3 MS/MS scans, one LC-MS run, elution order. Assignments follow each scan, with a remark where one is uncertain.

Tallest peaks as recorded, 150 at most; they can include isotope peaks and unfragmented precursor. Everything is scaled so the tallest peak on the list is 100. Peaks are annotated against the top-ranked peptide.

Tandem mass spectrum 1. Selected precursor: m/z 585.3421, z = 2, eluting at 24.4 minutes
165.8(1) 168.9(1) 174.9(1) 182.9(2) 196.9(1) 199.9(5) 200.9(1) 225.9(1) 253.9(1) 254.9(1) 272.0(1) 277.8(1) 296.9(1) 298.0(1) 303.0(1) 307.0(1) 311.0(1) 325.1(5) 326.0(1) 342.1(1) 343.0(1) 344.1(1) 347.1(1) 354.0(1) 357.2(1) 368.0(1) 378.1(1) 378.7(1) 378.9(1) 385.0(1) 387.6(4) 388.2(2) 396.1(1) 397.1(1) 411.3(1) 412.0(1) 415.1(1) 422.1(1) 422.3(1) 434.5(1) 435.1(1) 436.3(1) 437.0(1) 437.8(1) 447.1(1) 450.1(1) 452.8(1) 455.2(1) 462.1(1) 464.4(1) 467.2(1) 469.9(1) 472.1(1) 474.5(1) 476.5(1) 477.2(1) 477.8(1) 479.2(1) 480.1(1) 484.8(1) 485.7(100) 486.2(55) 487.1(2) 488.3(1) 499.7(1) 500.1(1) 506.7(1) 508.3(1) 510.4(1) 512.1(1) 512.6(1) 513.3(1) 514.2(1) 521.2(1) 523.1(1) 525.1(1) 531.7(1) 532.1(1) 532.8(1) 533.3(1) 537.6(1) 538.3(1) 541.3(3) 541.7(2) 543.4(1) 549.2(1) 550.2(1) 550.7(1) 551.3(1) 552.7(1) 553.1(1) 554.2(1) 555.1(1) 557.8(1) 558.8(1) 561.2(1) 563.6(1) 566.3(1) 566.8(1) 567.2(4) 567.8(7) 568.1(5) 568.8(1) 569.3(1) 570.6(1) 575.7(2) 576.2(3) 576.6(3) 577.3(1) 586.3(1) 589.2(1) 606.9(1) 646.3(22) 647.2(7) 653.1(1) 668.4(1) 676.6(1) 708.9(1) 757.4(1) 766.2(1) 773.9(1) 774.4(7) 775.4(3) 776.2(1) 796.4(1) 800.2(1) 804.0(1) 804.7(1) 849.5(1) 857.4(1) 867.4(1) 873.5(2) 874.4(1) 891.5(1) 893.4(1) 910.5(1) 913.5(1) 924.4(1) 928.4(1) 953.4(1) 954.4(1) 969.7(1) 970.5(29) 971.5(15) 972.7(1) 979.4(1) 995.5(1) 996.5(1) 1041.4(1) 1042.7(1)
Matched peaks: 199.9 is b2; 387.6 is y6^2; 485.7 is y8^2; 576.2 is precursor-H2O^2; 646.3 is y5; 647.2 is y5 M+1; 774.4 is y6; 775.4 is y6 M+1; 970.5 is y8; 971.5 is y8 M+1
Suggested sequence: AQPVKPVFQR
Estimated probability: 0.95
Calculated monoisotopic mass: 1168.6717 Da
Share of listed intensity explained: 56%
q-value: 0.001

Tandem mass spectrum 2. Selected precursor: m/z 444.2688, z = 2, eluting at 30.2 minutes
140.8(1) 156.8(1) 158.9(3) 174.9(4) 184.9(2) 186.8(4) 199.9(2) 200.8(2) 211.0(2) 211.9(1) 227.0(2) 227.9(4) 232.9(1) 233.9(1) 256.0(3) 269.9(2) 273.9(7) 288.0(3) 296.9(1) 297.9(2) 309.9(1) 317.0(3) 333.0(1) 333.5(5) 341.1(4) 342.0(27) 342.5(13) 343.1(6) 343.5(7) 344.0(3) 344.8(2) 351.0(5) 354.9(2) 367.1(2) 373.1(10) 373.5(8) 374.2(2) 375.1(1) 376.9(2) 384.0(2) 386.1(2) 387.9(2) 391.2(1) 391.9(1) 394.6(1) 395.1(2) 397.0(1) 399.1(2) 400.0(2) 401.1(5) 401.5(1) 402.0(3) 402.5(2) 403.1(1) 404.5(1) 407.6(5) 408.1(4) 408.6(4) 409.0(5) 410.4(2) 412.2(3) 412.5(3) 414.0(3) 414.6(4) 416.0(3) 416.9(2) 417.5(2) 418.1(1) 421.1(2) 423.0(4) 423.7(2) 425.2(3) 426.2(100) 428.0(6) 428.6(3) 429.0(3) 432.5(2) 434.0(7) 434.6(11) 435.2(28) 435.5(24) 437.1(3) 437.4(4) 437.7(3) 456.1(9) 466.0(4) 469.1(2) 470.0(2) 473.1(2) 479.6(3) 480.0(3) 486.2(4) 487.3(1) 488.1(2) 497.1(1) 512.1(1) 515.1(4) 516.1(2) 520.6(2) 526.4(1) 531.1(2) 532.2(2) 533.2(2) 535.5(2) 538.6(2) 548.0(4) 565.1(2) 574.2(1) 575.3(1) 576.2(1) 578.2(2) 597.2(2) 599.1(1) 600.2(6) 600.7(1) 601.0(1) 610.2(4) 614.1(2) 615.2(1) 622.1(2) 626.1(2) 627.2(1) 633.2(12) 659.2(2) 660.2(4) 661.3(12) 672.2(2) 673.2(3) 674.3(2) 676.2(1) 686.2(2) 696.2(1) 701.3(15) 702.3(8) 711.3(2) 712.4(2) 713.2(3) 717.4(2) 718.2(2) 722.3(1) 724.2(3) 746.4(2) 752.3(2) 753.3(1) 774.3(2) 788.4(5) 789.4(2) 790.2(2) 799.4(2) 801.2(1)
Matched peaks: 158.9 is a2; 174.9 is y1; 288.0 is b3; 342.0 is y6-H2O^2; 373.1 is y3; 435.2 is precursor-H2O^2; 486.2 is y4; 487.3 is y4 M+1; 515.1 is b5; 600.2 is y5; 614.1 is b6; 701.3 is y6; 702.3 is y6 M+1; 713.2 is b7; 788.4 is y7; 789.4 is y7 M+1
Suggested sequence: VSTNLVVR
Estimated probability: 0.85
Calculated monoisotopic mass: 886.5236 Da
Share of listed intensity explained: 21%
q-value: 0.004

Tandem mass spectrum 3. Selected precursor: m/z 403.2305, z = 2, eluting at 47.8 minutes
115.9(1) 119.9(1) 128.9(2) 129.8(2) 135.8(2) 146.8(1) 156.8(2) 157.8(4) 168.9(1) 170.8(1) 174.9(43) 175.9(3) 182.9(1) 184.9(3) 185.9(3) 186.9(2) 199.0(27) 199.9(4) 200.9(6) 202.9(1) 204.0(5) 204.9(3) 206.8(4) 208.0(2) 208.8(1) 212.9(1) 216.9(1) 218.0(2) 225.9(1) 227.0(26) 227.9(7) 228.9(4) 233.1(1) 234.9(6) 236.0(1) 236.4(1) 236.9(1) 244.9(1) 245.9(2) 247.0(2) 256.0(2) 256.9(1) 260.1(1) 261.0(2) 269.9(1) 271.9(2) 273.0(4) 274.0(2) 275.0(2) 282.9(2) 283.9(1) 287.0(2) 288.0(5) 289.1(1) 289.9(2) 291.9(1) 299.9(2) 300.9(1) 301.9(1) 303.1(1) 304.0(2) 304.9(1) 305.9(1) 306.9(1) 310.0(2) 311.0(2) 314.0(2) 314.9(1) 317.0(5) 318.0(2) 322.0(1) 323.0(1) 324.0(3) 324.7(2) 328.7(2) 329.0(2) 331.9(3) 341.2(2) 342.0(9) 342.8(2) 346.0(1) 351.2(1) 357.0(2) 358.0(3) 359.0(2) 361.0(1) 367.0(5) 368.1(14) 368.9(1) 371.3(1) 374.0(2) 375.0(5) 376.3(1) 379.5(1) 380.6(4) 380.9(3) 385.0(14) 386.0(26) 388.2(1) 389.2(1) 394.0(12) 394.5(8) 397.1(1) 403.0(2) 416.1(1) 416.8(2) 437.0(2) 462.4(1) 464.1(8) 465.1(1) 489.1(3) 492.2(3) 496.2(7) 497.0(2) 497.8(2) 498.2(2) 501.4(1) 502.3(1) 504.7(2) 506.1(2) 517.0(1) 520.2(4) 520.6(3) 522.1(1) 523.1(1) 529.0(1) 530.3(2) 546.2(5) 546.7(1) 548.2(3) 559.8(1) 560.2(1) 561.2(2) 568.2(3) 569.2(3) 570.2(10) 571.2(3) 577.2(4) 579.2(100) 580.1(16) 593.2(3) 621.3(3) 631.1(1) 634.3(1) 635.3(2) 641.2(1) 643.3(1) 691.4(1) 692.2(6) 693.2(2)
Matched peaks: 174.9 is y1; 199.0 is a2; 227.0 is b2; 245.9 is y2; 317.0 is y3; 324.0 is b3-H2O; 342.0 is b3; 394.0 is precursor-H2O^2; 464.1 is y4; 465.1 is y4 M+1; 489.1 is b4; 579.2 is y5; 580.1 is y5 M+1; 692.2 is y6; 693.2 is y6 M+1
Suggested sequence: LLDFAAR
Estimated probability: 0.70

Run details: Derived from Rhizobium cf. leguminosarum. The study examines how Rhizobium leguminosarum metabolises sulfoquinovose by comparing whole-cell proteomes of cultures grown with and without sulfoquinovose. Five biological replicates per growth condition were analysed by label-free quantification. Whole-cell lysates in SDS buffer, acetone precipitation, urea/thiourea resuspension, TCEP reduction, chloroacetamide alkylation, overnight trypsin digestion, C18 StageTip cleanup; label-free DDA on LTQ Orbitrap Elite. Sample conditions: material: whole cell lysate; treatment: sulfoquinovose. Protein cleavage by trypsin. Fragmentation by CID; spectra measured on LTQ Orbitrap Elite. Fragments were measured at unit resolution, so match them within 0.5 m/z.